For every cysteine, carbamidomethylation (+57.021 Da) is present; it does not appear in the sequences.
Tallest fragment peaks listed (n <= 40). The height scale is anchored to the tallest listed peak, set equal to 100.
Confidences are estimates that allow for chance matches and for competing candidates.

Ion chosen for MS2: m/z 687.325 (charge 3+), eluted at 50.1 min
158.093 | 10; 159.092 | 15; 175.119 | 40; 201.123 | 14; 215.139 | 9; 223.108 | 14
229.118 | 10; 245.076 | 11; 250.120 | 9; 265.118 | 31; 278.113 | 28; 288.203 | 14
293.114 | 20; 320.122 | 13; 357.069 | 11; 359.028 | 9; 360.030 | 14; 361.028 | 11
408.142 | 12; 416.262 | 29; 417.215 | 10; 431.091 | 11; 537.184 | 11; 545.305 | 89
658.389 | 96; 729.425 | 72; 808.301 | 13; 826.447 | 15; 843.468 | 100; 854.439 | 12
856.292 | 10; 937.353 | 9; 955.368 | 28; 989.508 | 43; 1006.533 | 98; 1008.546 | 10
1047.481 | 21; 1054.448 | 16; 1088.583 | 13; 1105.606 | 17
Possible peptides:
1. YEDEVDGFVYNALEQLR [0.99]
PTMs: none; Backbone bonds with an ion: 13 of 16; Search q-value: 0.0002
Fragment annotation: 175.12 y1, 288.20 y2, 416.26 y3, 545.31 y4, 658.39 y5, 729.43 y6, 843.47 y7, 1006.53 y8, 1105.61 y9, 293.11 b2, 408.14 b3, 537.18 b4, 808.30 b7, 955.37 b8, 158.09 y1-NH3, 826.45 y7-NH3, 989.51 y8-NH3, 1088.58 y9-NH3, 937.35 b8-H2O, 265.12 a2, 201.12 int. EV-CO, 229.12 int. EV, 245.08 int. ED, 250.12 int. YN-CO, 278.11 int. YN, 320.12 int. DGF

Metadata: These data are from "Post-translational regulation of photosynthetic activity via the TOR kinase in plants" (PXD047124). The sample material stems from Nicotiana benthamiana. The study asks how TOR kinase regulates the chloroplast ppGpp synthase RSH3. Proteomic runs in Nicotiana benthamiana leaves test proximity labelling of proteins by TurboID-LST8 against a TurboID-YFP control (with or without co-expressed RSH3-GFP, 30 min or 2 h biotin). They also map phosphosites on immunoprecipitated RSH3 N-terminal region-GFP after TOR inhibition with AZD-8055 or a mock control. Sample conditions: material: leaf; treatment: biotin labelling; time: 2 h; extract: streptavidin enrichment of biotinylated proteins. Protease used: trypsin. Mass spectrometer: Q Exactive. Fragmentation method: HCD.